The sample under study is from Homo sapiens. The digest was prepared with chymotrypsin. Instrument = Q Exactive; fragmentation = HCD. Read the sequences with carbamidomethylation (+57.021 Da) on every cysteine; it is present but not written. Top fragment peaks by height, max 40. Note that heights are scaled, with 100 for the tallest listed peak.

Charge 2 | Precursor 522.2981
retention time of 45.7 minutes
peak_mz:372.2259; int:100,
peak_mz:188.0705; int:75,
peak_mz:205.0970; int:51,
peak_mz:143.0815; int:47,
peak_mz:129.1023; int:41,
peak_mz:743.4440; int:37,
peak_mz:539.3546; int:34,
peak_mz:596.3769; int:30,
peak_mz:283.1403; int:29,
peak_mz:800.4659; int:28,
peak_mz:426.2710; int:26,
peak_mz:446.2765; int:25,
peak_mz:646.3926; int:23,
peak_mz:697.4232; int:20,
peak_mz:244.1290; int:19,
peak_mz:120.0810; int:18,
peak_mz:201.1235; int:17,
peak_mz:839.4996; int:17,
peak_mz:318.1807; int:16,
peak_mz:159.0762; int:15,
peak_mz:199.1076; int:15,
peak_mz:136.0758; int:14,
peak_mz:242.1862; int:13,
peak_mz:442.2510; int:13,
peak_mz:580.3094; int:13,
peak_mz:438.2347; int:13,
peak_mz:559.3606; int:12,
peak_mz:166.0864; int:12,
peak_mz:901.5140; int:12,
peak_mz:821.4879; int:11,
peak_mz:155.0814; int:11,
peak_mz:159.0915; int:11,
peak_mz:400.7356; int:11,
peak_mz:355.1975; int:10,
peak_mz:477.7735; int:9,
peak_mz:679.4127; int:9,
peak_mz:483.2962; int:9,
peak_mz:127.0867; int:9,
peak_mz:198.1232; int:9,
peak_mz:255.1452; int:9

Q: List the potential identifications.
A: AATGPSIKIW - 99%

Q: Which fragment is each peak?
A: 127.0867 is int. GP-CO, 143.0815 is b2+, 155.0814 is int. GP, 159.0762 is int. TG, 159.0915 is imm W, 201.1235 is int. SI, 205.0970 is y1+, 242.1862 is int. IK, 244.1290 is b3+, 283.1403 is b4-H2O+, 318.1807 is y2+, 355.1975 is b8-NH3++, 372.2259 is y6++, 400.7356 is y7++, 426.2710 is int. PSIK, 442.2510 is y8-H2O++, 446.2765 is y3+, 477.7735 is y9-H2O++, 539.3546 is int. PSIKI, 559.3606 is y4+, 580.3094 is b7-H2O+, 646.3926 is y5+, 743.4440 is y6+, 800.4659 is y7+, 821.4879 is b9-H2O+, 839.4996 is b9+, 901.5140 is y8+

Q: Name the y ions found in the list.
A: y1, y2, y3, y4, y5, y6, y7 and y8.

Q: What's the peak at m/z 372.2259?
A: At m/z 372.2259 the ion is y6++, which denotes the last 6 residues (PSIKIW), charge 2+.